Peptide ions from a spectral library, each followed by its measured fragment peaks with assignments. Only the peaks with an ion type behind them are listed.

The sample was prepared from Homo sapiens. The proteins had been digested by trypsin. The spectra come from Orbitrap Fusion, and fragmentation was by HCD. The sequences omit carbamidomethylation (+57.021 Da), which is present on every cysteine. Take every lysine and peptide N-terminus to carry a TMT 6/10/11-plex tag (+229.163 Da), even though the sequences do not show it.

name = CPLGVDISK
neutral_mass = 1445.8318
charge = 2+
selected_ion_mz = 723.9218
230.170:100 <intact tag>
362.205:14 <a1>
376.275:29 <y1>
390.200:15 <b1>
463.304:7 <y2>
576.389:8 <y3>
691.424:5 <y4>
772.472:5 <y5-18>
847.500:9 <y6>
871.454:8 <b6>
1057.639:13 <y8>
How sure: firm, 99%

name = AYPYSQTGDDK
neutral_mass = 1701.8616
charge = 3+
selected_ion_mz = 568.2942
136.075:8 <Y immonium>
230.169:100 <intact tag>
273.212:13 <a1>
301.207:30 <b1>
376.275:42 <y1>
464.270:82 <b2>
491.304:21 <y2>
561.326:10 <b3>
606.333:11 <y3>
663.350:20 <y4>
724.386:21 <b4>
764.401:15 <y5>
811.425:7 <b5>
How sure: firm, 99%

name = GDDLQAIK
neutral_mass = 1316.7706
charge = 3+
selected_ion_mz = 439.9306
230.170:11 <intact tag>
245.184:1 <y2^2>
287.191:1 <b1>
376.275:59 <y1>
402.218:7 <b2>
489.360:24 <y2>
499.238:1 <b3-18>
517.245:100 <b3>
560.396:26 <y3>
602.331:2 <a4>
630.329:20 <b4>
671.433:6 <y4-17>
688.459:1 <y4>
730.389:3 <a5>
758.388:9 <b5>
801.431:1 <a6>
829.431:1 <b6>
How sure: firm, 99%

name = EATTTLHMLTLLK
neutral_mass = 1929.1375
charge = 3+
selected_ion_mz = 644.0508
230.170:100 <intact tag>
376.275:74 <y1>
400.275:33 <y5-17^2>
430.249:8 <b2>
489.358:28 <y2>
492.265:17 <b7^2>
531.296:7 <b3>
557.788:11 <b8^2>
602.441:12 <y3>
632.347:10 <b4>
703.494:26 <y4>
715.381:20 <b5-18>
733.390:41 <b5>
816.573:23 <y5>
828.463:14 <b6-18>
846.474:45 <b6>
947.605:9 <y6>
How sure: firm, 98%

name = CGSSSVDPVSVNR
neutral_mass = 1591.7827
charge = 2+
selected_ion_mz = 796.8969
175.118:14 <y1>
197.127:2 <int. PV>
230.169:39 <intact tag>
266.150:5 <int. PVS-18>
272.135:8 <y2-17>
284.159:4 <int. PVS>
289.162:3 <y2>
362.206:8 <a1>
388.230:3 <y3>
390.203:10 <b1>
447.222:3 <b2>
458.234:2 <y4-17>
506.259:3 <a3>
534.249:4 <b3>
621.284:5 <b4>
653.373:5 <y6-18>
654.355:7 <y6-17>
671.381:100 <y6>
690.315:2 <b5-18>
708.318:10 <b5>
779.393:4 <a6>
807.382:6 <b6>
904.409:2 <b7-18>
922.411:61 <b7>
1118.514:3 <b9>
1187.555:3 <b10-18>
1203.586:6 <y12>
1418.667:4 <b12>
How sure: firm, 99%